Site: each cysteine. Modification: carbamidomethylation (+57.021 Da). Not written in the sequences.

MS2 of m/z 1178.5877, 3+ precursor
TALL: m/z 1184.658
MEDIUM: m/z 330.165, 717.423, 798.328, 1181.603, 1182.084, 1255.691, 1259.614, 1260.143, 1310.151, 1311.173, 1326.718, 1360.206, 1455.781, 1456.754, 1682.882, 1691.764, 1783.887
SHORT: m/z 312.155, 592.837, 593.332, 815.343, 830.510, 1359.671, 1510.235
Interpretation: ITDANGNEVTGVSVDNYTNLEAAPQEIRDVLSK picked at isotope +1
Reliability: tentative
Runners-up: ITDANGNEVTGVSVDNYTSLEVAPQEIRDVLSK (tentative)
Precursor neutral mass: 3532.741 Da (M+1 peak)
Fragment annotation (first sequence): 312.155 b3-H2O; 330.165 b3; 592.837 y10++; 717.423 y6; 798.328 b8-NH3; 815.343 b8; 830.510 y7; 1181.603 y21++; 1184.658 y10; 1255.691 y11; 1310.151 y24++; 1326.718 y12; 1455.781 y13; 1682.882 y15

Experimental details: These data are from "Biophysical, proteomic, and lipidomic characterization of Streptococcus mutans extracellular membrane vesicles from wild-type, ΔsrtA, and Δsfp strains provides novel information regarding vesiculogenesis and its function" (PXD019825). The specimen is from Streptococcus mutans serotype C. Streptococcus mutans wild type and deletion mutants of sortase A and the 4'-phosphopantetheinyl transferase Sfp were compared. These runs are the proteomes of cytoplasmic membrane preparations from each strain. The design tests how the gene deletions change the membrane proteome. Experimental condition: material: cytoplasmic membrane; medium: Terleckyj defined medium; genotype: srtA deletion. Protease used: trypsin. Instrument: Q Exactive HF.